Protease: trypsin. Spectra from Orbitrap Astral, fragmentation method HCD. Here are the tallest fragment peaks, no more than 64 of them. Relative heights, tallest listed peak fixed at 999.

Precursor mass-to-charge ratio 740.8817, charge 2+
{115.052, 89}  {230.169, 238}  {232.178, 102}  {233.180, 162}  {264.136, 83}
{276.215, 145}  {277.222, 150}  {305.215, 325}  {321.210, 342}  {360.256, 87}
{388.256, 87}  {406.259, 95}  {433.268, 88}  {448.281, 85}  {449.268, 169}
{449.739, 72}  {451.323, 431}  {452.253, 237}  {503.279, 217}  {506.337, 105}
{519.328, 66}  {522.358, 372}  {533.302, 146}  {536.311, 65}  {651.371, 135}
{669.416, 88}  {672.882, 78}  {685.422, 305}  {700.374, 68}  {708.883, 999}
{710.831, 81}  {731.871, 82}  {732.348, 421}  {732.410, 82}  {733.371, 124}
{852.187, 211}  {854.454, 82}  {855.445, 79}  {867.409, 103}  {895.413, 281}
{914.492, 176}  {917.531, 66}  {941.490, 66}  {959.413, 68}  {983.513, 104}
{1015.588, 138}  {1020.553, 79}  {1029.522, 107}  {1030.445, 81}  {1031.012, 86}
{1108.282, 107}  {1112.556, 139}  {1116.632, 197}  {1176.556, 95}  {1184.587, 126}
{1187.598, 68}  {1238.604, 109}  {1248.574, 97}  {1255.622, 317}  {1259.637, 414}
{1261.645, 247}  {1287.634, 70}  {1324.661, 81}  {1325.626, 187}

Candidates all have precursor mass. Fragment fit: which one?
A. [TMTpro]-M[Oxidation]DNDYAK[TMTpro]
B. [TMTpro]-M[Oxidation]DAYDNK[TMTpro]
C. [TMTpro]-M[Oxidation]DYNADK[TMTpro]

A; [TMTpro]-M[Oxidation]DNDYAK[TMTpro].

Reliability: 99%
Labelled peaks: 708.883 parent-CH4SO^2+ | 451.323 y1 | 732.348 b4-CH4SO | 522.358 y2 | 305.215 whole tag | 685.422 y3 | 895.413 b5-CH4SO | 452.253 b1 | 503.279 b2-CH4SO | 914.492 y5 | 1029.522 y6 | 1030.445 b6 | 959.413 b5